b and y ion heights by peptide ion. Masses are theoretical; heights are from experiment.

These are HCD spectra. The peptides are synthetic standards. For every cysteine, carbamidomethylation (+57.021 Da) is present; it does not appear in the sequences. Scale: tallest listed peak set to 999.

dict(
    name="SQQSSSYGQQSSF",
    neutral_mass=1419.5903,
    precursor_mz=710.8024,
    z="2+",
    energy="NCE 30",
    ions=[(166.09, 799, "y(1)"), (216.10, 999, "b(2)"), (253.12, 809, "y(2)"), (340.15, 190, "y(3)"), (344.16, 450, "b(3)"), (431.19, 250, "b(4)"), (468.21, 250, "y(4)"), (518.22, 120, "b(5)"), (605.25, 110, "b(6)"), (653.29, 90, "y(6)"), (768.32, 130, "b(7)"), (816.35, 140, "y(7)"), (825.34, 140, "b(8)"), (953.40, 130, "b(9)")]
)

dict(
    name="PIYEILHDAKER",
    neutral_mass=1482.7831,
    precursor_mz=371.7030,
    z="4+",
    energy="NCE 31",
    ions=[(175.12, 200, "y(1)"), (211.14, 310, "b(2)"), (216.63, 80, "y(3)^2"), (252.15, 430, "y(4)^2"), (252.46, 20, "y(6)^3"), (290.16, 10, "y(7)^3"), (304.16, 410, "y(2)"), (309.66, 40, "y(5)^2"), (374.21, 210, "b(3)"), (378.19, 999, "y(6)^2"), (425.22, 10, "y(10)^3"), (432.26, 170, "y(3)"), (434.74, 340, "y(7)^2"), (491.28, 150, "y(8)^2"), (503.25, 170, "b(4)"), (503.29, 140, "y(4)"), (555.80, 130, "y(9)^2"), (616.33, 40, "b(5)"), (618.32, 500, "y(5)"), (637.33, 130, "y(10)^2"), (755.38, 170, "y(6)"), (868.46, 70, "y(7)"), (981.55, 20, "y(8)")]
)

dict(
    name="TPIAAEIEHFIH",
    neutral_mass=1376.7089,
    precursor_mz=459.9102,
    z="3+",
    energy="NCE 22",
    ions=[(156.08, 154, "y(1)"), (199.11, 256, "b(2)"), (277.15, 77, "y(4)^2"), (312.19, 103, "b(3)"), (383.23, 51, "b(4)"), (398.21, 103, "y(6)^2"), (416.23, 51, "y(3)"), (462.73, 51, "y(7)^2"), (481.75, 51, "b(9)^2"), (498.25, 359, "y(8)^2"), (533.77, 999, "y(9)^2"), (553.29, 77, "y(4)"), (555.28, 77, "b(10)^2"), (583.31, 77, "b(6)"), (590.31, 973, "y(10)^2"), (638.84, 307, "y(11)^2"), (682.33, 51, "y(5)"), (795.41, 26, "y(6)")]
)

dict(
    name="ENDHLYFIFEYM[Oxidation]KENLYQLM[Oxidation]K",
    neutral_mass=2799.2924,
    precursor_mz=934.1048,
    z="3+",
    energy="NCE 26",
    ions=[(147.11, 363, "y(1)"), (294.15, 636, "y(2)"), (407.23, 545, "y(3)"), (496.18, 545, "b(4)"), (535.29, 363, "y(4)"), (591.81, 272, "y(9)^2"), (609.26, 818, "b(5)"), (654.80, 272, "b(10)^2"), (665.33, 272, "y(10)^2"), (698.35, 545, "y(5)"), (746.86, 454, "y(11)^2"), (772.33, 454, "b(6)"), (884.92, 454, "y(13)^2"), (919.39, 545, "b(7)"), (925.48, 999, "y(7)"), (938.42, 272, "b(14)^2"), (941.46, 182, "y(14)^2"), (995.44, 182, "b(15)^2"), (1014.99, 363, "y(15)^2"), (1032.48, 818, "b(8)"), (1051.98, 182, "b(16)^2"), (1054.52, 726, "y(8)"), (1096.53, 726, "y(16)^2"), (1133.51, 182, "b(17)^2"), (1153.07, 272, "y(17)^2"), (1179.55, 454, "b(9)"), (1182.62, 363, "y(9)"), (1197.54, 182, "b(18)^2"), (1308.59, 454, "b(10)"), (1329.65, 272, "y(10)"), (1471.65, 272, "b(11)"), (1492.72, 91, "y(11)"), (1618.69, 182, "b(12)")]
)